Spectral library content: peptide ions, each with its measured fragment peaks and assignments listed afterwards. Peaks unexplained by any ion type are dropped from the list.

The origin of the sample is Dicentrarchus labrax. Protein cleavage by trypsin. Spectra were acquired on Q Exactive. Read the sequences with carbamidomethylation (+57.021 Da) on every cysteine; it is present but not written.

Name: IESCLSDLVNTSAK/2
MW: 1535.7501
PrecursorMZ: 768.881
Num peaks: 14
129.1021 43 y1-H2O
147.1129 16 y1
215.1386 67 a2
218.1494 19 y2
243.1336 61 b2
248.0697 28 internal SC
520.2720 44 y5
619.3411 30 y6
715.4071 37 y7-NH3
847.4452 34 y8
934.4818 100 y9
1047.5596 28 y10
1294.6172 37 y12
1405.6691 22 y13-H2O
Conf.: confident

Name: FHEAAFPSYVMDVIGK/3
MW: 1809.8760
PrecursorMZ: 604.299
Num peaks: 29
129.1023 67 y1-H2O
130.0864 12 y1-NH3
136.0757 100 immonium Y
147.1127 16 y1
187.1078 12 y2-NH3
204.1343 39 y2
285.1343 37 b2
317.2181 28 y3
330.1443 6 internal PSY-H2O
346.1429 35 internal VMD
348.1544 6 internal PSY
409.1826 6 internal HEAA
414.1763 19 b3
416.2863 16 y4
445.2109 7 internal VMDV
459.2266 6 internal MDVI
485.2139 14 b4
509.2056 6 internal YVMD
528.2551 8 a5
531.3130 20 y5
556.2509 53 b5
662.3532 58 y6
675.3264 21 a6
703.3156 83 b6
761.4216 35 y7
869.3924 20 b8-H2O
887.4034 9 b8
924.4852 18 y8
1011.5140 18 y9
Conf.: confident

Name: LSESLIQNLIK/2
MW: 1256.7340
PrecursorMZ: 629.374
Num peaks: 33
87.0559 17 immonium N
101.0715 33 immonium Q
101.1079 13 immonium K
102.0555 64 immonium E
129.1024 100 y1-H2O
130.0864 41 y1-NH3
147.1129 77 y1
173.1286 68 a2
183.1131 56 b2-H2O
201.1236 75 b2
260.1967 23 y2
286.1032 20 internal SES-H2O
304.1142 14 internal SES
312.1559 38 b3-H2O
314.2072 9 internal SLI
330.1661 13 b3
341.2187 22 internal NLI
356.1933 28 internal IQN
373.2809 16 y3
399.1874 26 b4-H2O
417.1978 11 b4
469.2766 23 internal LIQN
487.3241 30 y4
502.2896 10 a5
512.2731 8 b5-H2O
530.2817 9 b5
598.3574 19 y5-NH3
615.3840 47 y5
728.4665 76 y6
841.5494 21 y7
928.5835 48 y8
1057.6244 23 y9
1144.6550 14 y10
Conf.: confident

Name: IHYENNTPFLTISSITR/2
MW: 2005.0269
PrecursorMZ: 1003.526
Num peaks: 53
175.1189 7 y1
223.1552 18 a2
245.1284 2 internal PF
251.1501 98 b2
259.1400 2 y2-NH3
273.1342 4 internal HY-CO
276.1664 6 y2
293.1127 4 internal YE
301.1297 12 internal HY
389.2511 3 y3
396.2026 4 b3-H2O
407.1558 3 internal YEN
412.1611 6 internal HYE-H2O
414.2134 46 b3
430.1724 4 internal HYE
476.2827 4 y4
521.1963 3 internal YENN
543.2579 12 b4
563.3148 22 y5
629.3060 3 a5
657.2995 4 b5
676.3979 10 y6
754.3145 4 b6-NH3
771.3384 9 b6
777.4446 23 y7
844.3922 3 a7
854.3769 12 b7-H2O
855.3676 7 b7-NH3
869.4438 2 y15-H2O^2
872.3895 12 b7
890.5274 10 y8
938.4710 4 y16-NH3^2
946.9788 8 y16^2
994.5167 3 parent-H2O^2
995.0119 10 parent-NH3^2
1037.5986 7 y9
1116.5199 2 b9
1116.6377 4 y10-H2O
1134.6514 100 y10
1229.5934 3 b10
1235.6986 19 y11
1332.7261 3 y12-NH3
1349.7426 18 y12
1425.7191 2 b12-H2O
1446.7622 3 y13-NH3
1447.7668 3 y13-NH3 M+1
1463.7847 28 y13
1574.8138 6 y14-H2O
1575.8081 9 y14-NH3
1592.8265 33 y14
1737.8901 3 y15-H2O
1738.8728 9 y15-NH3
1755.8903 61 y15
Conf.: probable

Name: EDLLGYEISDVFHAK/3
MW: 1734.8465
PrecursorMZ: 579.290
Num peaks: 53
120.0810 55 immonium F
129.1023 31 y1-H2O
130.0864 9 y1-NH3
136.0757 88 immonium Y
143.1180 7 internal LG-CO
147.1127 16 y1
171.1128 5 internal LG
181.1083 3 internal HA-CO
193.0972 80 internal GY-CO
199.1805 16 internal LL-CO
201.1233 19 y2-NH3
209.1032 15 internal HA
215.1390 27 internal EI-CO
217.0818 12 a2
218.1500 12 y2
221.0920 51 internal GY
225.1228 4 internal EI-H2O
227.0660 20 b2-H2O
227.1753 5 internal LL
229.1181 9 internal DL
243.1337 8 internal EI
245.0768 39 b2
257.1396 4 internal FH-CO
265.1184 10 internal YE-CO
285.1338 10 internal FH
293.1129 17 internal YE
302.1346 3 internal SDV
334.1757 5 internal LGY
337.1985 4 y3-H2O
340.1504 10 b3-H2O
350.1344 30 internal GYE
355.2085 31 y3
356.1720 6 internal FHA
358.1603 18 b3
384.2025 4 internal VFH
402.2053 5 y7^2
449.2025 4 internal SDVF
453.2339 6 b4-H2O
463.2188 11 internal LGYE
502.2769 31 y4
510.2584 6 b5-H2O
514.2625 7 y9-H2O^2
601.3452 26 y5
633.3108 6 y11^2
691.3291 4 b6
699.3458 6 y6-NH3
716.3722 26 y6
785.3929 4 y7-H2O
803.4039 100 y7
916.4885 49 y8
1027.5193 11 y9-H2O
1045.5304 23 y9
1265.6112 6 y11
Conf.: confident

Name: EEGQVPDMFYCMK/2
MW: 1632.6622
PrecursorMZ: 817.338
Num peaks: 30
120.0809 8 immonium F
129.1022 12 y1-H2O
133.0433 4 immonium C(cam)
136.0757 13 immonium Y
147.1127 6 y1
231.0969 12 a2
241.0816 23 b2-H2O
259.0922 14 b2
278.1531 7 y2
285.1558 5 internal GQV
297.1197 15 internal EGQ-H2O
298.1032 9 b3-H2O
315.1295 44 internal EGQ
344.1277 10 internal PDM
394.1426 4 internal DMF
426.1623 26 b4-H2O
438.1839 30 y3
444.1733 13 b4
471.1697 6 internal FYC
491.1953 9 internal PDMF
525.2293 8 b5-H2O
601.2468 20 y4
654.2606 6 internal PDMFY
748.3169 10 y5
814.2872 7 internal PDMFYC
869.3356 5 b8-NH3
879.3525 15 y6
994.3835 6 y7
1091.4352 100 y8
1190.5040 7 y9
Conf.: confident